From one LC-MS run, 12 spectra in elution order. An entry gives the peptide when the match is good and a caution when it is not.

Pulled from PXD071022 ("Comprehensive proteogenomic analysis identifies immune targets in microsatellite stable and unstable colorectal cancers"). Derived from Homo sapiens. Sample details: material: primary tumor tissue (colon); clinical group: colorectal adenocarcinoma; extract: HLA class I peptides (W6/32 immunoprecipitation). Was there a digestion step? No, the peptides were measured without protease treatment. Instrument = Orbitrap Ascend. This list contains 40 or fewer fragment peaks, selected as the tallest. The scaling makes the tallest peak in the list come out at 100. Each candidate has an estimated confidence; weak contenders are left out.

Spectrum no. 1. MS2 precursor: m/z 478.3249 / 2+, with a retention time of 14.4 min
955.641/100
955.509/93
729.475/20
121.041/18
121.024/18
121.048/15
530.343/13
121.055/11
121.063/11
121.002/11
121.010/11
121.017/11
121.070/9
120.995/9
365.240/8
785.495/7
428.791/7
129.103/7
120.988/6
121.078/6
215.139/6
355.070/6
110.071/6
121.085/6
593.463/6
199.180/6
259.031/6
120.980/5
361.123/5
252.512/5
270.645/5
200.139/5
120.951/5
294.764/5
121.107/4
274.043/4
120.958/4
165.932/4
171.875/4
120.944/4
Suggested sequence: none found
Measured neutral mass: 954.635 Da

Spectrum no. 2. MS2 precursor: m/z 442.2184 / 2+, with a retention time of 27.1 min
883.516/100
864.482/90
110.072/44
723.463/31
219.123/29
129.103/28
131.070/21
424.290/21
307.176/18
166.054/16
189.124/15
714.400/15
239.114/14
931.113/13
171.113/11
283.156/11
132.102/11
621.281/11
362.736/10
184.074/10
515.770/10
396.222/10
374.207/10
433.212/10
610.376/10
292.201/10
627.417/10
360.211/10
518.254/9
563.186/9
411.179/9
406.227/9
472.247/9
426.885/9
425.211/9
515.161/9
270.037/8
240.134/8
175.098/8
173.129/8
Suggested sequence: no peptide assigned
Measured neutral mass: 882.422 Da

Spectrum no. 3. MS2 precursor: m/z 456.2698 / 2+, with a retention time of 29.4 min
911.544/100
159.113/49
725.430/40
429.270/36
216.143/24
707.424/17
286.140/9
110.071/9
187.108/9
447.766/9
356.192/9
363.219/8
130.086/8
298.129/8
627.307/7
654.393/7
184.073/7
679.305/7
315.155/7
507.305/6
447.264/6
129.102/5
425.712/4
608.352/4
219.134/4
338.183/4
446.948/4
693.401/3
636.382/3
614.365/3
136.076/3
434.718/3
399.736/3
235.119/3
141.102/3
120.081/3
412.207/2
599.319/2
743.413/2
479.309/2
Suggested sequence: SVALKGHSL
Match probability: 0.75
Competing matches: nothing close
Measured neutral mass: 910.525 Da
Peak labels: 219.134 = y2 | 356.192 = y3 | 654.393 = y6 | 725.430 = y7 | 363.219 = y7^2 | 187.108 = b2 | 693.401 = b7 | 338.183 = y3-H2O | 636.382 = y6-H2O | 707.424 = y7-H2O | 159.113 = a2 | 447.264 = parent-H2O^2 | 110.071 = immonium H

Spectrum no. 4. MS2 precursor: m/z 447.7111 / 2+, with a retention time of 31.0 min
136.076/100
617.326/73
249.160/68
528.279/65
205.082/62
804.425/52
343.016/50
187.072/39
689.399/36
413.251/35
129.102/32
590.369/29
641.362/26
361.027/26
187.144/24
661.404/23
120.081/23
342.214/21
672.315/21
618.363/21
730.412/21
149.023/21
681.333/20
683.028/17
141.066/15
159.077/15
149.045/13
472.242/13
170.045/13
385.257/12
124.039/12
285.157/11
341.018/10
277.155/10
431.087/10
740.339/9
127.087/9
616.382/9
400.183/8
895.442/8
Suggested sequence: no reliable match
Measured neutral mass: 893.408 Da
Part of the spectrum fits: YLKGGVADA [z=2] - 205.082 = y2 | 277.155 = b2 | 617.326 = y7 | 618.363 = b6 | 689.399 = b7 | 730.412 = y8 | 804.425 = b8

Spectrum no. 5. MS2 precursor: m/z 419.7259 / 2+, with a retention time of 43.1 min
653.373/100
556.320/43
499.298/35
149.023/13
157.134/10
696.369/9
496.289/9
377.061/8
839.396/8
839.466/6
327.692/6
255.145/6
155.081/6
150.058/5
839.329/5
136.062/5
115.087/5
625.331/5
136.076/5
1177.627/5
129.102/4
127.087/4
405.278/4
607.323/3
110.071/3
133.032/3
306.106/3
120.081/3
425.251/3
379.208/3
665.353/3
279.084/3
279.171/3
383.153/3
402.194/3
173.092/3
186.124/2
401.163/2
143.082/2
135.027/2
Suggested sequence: AAAEAGLHV
Match probability: 0.90
Competing matches: nothing close
Formula: C36H59N11O12
Protein's organism: Homo sapiens
Measured neutral mass: 837.437 Da
Peak labels: 255.145 = y2 | 425.251 = y4 | 496.289 = y5 | 625.331 = y6 | 696.369 = y7 | 143.082 = b2 | 607.323 = y6-H2O | 115.087 = a2 | 186.124 = a3 | 110.071 = immonium H

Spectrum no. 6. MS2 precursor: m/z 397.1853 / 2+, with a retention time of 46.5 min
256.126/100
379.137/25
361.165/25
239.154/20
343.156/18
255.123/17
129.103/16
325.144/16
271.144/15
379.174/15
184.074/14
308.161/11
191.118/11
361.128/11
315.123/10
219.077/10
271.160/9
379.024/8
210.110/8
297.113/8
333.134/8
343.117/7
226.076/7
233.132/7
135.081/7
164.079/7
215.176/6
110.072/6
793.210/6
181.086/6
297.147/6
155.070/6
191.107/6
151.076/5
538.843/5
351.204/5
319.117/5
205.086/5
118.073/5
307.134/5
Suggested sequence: unidentified
Measured neutral mass: 792.356 Da

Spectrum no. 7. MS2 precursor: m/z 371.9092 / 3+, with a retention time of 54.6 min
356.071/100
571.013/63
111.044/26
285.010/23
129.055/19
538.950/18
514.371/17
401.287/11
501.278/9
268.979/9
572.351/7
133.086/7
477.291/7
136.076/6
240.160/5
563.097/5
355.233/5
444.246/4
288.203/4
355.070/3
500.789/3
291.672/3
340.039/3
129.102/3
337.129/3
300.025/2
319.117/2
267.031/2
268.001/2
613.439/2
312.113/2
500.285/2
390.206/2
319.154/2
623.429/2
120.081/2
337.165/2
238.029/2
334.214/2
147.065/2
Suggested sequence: TRDKVLIRI
Match probability: 0.90
Competing matches: nothing close
Formula: C49H92N16O13
Measured neutral mass: 1112.706 Da
Peak labels: 288.203 = y2 | 401.287 = y3 | 514.371 = y4 | 613.439 = y5 | 501.278 = b4 | 291.672 = b5-H2O^2

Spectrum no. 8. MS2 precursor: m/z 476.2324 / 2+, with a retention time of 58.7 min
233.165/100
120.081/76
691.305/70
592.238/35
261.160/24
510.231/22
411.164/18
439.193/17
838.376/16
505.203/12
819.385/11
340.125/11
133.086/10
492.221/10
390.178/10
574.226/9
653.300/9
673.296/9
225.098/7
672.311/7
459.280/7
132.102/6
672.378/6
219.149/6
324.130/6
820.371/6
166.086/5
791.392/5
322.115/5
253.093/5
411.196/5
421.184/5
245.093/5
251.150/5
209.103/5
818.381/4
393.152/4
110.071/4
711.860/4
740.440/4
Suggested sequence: no confident match
Measured neutral mass: 950.450 Da

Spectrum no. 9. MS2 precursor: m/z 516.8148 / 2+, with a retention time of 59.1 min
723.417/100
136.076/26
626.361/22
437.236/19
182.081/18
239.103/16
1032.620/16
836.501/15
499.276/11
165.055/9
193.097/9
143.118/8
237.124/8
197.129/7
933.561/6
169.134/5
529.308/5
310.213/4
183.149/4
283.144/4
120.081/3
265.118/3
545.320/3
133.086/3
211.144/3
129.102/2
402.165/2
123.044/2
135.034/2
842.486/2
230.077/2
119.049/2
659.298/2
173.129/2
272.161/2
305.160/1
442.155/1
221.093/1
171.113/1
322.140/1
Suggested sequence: VPLPPPGRSL
Match probability: 0.95
Competing matches: nothing close
Formula: C48H81N13O12
Measured neutral mass: 1031.615 Da
Peak labels: 529.308 = y5 | 626.361 = y6 | 723.417 = y7 | 836.501 = y8 | 933.561 = y9 | 197.129 = b2 | 310.213 = b3 | 169.134 = a2 | 1032.620 = parent | 183.149 = internal PL-CO | 211.144 = internal PL

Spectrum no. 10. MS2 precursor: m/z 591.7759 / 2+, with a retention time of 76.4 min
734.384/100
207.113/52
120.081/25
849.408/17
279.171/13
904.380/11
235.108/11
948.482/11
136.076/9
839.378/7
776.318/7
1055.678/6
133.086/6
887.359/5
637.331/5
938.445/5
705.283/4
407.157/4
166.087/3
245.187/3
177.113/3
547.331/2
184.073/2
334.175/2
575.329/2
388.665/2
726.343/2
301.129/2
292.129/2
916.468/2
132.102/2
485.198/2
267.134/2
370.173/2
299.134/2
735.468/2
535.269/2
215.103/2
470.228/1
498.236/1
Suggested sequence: YQDPSNAQFL
Match probability: 0.95
Competing matches: nothing close
Formula: C53H75N13O18
Protein's organism: Homo sapiens
Measured neutral mass: 1181.537 Da
Peak labels: 132.102 = y1 | 279.171 = y2 | 292.129 = b2 | 407.157 = b3 | 705.283 = b6 | 776.318 = b7 | 904.380 = b8 | 887.359 = b8-NH3 | 299.134 = internal PSN | 370.173 = internal PSNA | 120.081 = immonium F | 136.076 = immonium Y

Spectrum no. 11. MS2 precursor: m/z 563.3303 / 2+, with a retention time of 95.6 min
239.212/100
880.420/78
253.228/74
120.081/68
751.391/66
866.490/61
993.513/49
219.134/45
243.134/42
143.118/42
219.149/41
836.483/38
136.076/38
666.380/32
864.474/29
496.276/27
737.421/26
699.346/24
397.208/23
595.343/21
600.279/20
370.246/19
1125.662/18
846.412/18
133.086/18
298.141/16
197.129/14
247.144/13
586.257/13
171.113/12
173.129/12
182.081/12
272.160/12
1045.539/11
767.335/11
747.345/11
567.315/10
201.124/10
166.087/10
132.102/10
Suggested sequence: GLAPAEVVVATV
Match probability: 0.90
Competing matches: nothing close
Formula: C51H88N12O16
Protein's organism: Homo sapiens
Measured neutral mass: 1124.646 Da
Peak labels: 219.134 = y2 | 171.113 = b2 | 737.421 = b8 | 836.483 = b9 | 201.124 = y2-H2O | 272.160 = y3-H2O | 866.490 = y9-H2O | 143.118 = a2 | 298.141 = internal PAE | 397.208 = internal PAEV | 496.276 = internal PAEVV | 595.343 = internal PAEVVV

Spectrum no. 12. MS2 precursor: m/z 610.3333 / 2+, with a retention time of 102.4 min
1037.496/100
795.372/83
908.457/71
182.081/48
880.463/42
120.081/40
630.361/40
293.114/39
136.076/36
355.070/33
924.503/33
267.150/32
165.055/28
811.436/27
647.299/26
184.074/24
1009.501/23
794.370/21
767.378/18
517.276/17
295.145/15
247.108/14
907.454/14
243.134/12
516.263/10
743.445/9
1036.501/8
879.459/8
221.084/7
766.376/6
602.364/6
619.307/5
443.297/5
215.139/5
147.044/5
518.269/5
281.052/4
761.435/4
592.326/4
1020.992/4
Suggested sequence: no peptide assigned
Measured neutral mass: 1218.652 Da
Part of the spectrum fits: RMVEMFLEY [z=2] - 182.081 = y1 | 516.263 = b4 | 647.299 = b5 | 794.370 = b6 | 907.454 = b7 | 1036.501 = b8